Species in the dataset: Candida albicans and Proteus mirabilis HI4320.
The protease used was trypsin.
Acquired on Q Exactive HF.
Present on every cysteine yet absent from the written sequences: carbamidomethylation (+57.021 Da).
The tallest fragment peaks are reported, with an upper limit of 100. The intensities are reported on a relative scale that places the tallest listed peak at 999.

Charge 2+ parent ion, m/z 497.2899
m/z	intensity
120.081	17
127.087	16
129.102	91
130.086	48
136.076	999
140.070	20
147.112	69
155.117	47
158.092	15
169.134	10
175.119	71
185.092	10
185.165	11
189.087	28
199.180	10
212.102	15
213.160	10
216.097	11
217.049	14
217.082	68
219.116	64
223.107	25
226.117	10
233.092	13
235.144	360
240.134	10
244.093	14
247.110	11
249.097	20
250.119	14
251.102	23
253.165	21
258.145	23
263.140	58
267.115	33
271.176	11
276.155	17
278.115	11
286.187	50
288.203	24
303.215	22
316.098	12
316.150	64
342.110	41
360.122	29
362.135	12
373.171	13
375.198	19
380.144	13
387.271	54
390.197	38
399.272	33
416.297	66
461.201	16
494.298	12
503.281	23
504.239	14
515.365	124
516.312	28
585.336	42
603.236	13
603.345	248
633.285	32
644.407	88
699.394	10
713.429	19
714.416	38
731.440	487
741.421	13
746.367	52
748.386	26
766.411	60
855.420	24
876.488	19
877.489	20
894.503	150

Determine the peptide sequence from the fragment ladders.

Given a precursor m/z of 497.2899 and a charge of 2+, the neutral mass equals 992.565 Da.

From a start of water plus a proton (19.018), the y ions read from the C-terminal end:
y1 147.112: +128.094 = K
y2 303.215: +156.103 = R
y3 416.297: +113.082 = L/I
y4 515.365: +99.068 = V
y5 644.407: +129.042 = E
y6 731.440: +87.033 = S
y7 894.503: +163.063 = Y
The last y ion falls 99.07 short of MH+, which corresponds to V

The peptide VYSEVLRK is the match, with a theoretical mass of 992.565 Da. The masses do not tell L from I, so that choice is not read from the ladders.

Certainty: secure, 99%
Peak identities: 129.102 y1-H2O+, 130.086 y1-NH3+, 136.076 Imm-Y, 147.112 y1+, 185.165 int(VL-CO), 189.087 int(SE-CO), 213.160 int(VL), 217.082 int(SE), 223.107 int(YS-CO), 233.092 int(YS-H2O), 235.144 a2+, 251.102 int(YS), 263.140 b2+, 286.187 y2-NH3+, 303.215 y2+, 316.150 int(SEV), 362.135 int(YSE-H2O), 380.144 int(YSE), 399.272 y3-NH3+, 416.297 y3+, 461.201 b4-H2O+, 515.365 y4+, 644.407 y5+, 713.429 y6-H2O+, 714.416 y6-NH3+, 731.440 y6+, 876.488 y7-H2O+, 877.489 y7-H2O+ isotope, 894.503 y7+